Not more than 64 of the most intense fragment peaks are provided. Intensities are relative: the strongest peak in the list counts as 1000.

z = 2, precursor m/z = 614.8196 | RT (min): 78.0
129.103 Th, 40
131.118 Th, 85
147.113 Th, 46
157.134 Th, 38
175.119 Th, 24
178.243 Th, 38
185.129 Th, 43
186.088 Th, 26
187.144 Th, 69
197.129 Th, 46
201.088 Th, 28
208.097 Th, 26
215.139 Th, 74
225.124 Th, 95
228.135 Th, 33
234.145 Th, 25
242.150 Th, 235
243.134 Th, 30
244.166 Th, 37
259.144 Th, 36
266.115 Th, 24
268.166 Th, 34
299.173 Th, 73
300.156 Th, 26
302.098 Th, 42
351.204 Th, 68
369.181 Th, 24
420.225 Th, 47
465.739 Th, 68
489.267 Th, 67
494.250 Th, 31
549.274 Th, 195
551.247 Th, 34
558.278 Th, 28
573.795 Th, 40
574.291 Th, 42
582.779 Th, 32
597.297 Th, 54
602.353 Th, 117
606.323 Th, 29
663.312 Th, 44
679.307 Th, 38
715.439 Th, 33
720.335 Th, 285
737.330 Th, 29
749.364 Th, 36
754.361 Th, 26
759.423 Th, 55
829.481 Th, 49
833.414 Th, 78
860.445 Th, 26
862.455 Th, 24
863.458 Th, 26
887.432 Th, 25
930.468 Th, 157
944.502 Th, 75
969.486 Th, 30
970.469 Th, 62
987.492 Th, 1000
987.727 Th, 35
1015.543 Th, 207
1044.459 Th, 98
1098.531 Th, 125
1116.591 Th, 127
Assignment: IQGPIGNEWSK, probability 0.99
Formula: C55H85N15O17; Theoretical neutral mass: 1227.6248 Da; Precursor error: -0.1 ppm; Matched intensity: 52%; Bond coverage: 9 of 10; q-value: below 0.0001; Protein: Tripeptidyl-peptidase 2 (tpp-2, Q09541); Protein positions: 764-774; Taxon: Caenorhabditis elegans; Observed mass: 1227.625 Da; Order not fixed by the main ion series: N7-E8
Peaks accounted for: 147.113: y1, 234.145: y2, 420.225: y3, 663.312: y5, 720.335: y6, 833.414: y7, 930.468: y8, 465.739: y8++, 987.492: y9, 494.250: y9++, 558.278: y10++, 242.150: b2, 299.173: b3, 129.103: y1-H2O, 969.486: y9-H2O, 970.469: y9-NH3, 1098.531: y10-NH3, 225.124: b2-NH3, 186.088: int. QG, 268.166: int. GPI
Probably co-isolated: ITADNIIASSPK (2+), giving 215.139: b2, 244.166: y2, 489.267: y5, 602.353: y6, 715.439: y7, 829.481: y8, 944.502: y9, 1015.543: y10, 1116.591: y11

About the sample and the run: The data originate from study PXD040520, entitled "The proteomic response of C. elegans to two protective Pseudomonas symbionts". The sample comes from Caenorhabditis elegans. About 1,500 worms per replicate were lysed with SDS/guanidinium buffer, sonicated with glass beads, reduced, alkylated and digested by SP3. Label-free DDA HCD nanoLC-MS/MS used a 2 h gradient on a 50 cm C18 column with an Orbitrap Fusion Lumos. Recorded for this sample: material: whole body; genotype: wild type; treatment: Escherichia coli OP50 (control); time: 12 h post L4 (young adult); medium: peptone-free medium plates. Protease used: trypsin. The instrument in this experiment was Orbitrap Fusion Lumos; ions were fragmented by HCD.